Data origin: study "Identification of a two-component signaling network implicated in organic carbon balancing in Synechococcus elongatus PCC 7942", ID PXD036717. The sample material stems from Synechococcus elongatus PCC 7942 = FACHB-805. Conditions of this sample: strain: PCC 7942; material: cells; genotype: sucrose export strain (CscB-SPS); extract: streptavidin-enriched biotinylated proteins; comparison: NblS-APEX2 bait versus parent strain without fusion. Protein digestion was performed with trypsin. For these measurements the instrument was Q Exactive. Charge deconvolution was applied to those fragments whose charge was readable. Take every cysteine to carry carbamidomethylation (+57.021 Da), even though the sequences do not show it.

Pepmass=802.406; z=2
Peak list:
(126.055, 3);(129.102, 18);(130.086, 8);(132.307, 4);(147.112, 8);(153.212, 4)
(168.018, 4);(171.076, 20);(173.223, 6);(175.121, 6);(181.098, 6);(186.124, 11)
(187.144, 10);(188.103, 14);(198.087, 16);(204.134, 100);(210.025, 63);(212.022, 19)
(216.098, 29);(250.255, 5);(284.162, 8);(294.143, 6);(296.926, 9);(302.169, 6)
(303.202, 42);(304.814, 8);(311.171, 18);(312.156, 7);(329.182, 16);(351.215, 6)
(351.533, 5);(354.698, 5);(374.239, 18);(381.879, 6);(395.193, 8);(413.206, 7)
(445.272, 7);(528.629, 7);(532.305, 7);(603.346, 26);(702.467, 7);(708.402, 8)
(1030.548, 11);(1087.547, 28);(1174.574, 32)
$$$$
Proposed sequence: QSLTSGGNQQASAAVGK
Probability: 99%
Modifications: none
Molecular formula: C64H110N22O26
Monoisotopic mass: 1602.7962 Da
Taxon: Synechococcus elongatus
Neutral mass: 1602.797 Da
Residues the ladder does not order: Q1-S2, G6-Q10
Matched peaks: 204.13 (y2), 303.20 (y3), 1174.57 (y13), 216.10 (b2), 1087.55 (y12), 603.35 (y7), 374.24 (y4), 311.17 (b3-H2O), 129.10 (y1-H2O), 329.18 (b3), 198.09 (b2-H2O), 188.10 (a2), 186.12 (y2-H2O), 130.09 (y1-NH3), 147.11 (y1), 284.16 (int(SLT-H2O)), 413.21 (b4-NH3), 532.31 (y6), 445.27 (y5), 312.16 (b3-NH3), 302.17 (int(SLT))